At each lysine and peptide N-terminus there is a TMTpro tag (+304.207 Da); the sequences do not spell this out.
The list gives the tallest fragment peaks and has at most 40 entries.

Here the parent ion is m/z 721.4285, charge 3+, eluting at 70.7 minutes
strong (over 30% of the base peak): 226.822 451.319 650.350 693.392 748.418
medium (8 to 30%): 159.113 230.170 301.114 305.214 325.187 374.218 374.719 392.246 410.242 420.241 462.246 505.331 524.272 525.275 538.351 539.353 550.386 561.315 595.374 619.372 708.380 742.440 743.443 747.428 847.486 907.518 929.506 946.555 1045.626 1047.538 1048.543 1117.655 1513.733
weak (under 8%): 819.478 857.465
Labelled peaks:
451.319: y1
748.418: b4
619.372: b3
847.486: b5
946.555: b6
1117.655: y7
505.331: b2
1045.626: b7
550.386: y2
325.187: internal PIN
305.214: whole tag
907.518: y5
Proposed sequence: TVNEVVVPINQDVK, 99%
Molecular formula: C84[13C]14H166N20[15N]4O29
Calculated monoisotopic mass: 2161.2604 Da
Matched intensity: 30%
Bonds covered: 9 of 13
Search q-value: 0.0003
Precursor neutral mass: 2161.264 Da
Order taken from the database: T1-V2, P8-I9, N10-D12
Apparently also in the isolation window: SLNQANDIAADFGSK/3 at m/z 720.39, with y2 538.351, y3 595.374, y4 742.440, b4 747.428, y5 857.465, b7 1047.538

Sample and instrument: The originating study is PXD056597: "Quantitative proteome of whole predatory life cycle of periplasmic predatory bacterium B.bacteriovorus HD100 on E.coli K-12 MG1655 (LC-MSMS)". The sample material stems from Bdellovibrio bacteriovorus HD100. Experimental condition: strain: HD100 and K-12 MG1655; material: cell pellet; genotype: wild type; medium: Ca/HEPES buffer. The sample was digested using trypsin. Source instrument: Orbitrap Fusion Lumos.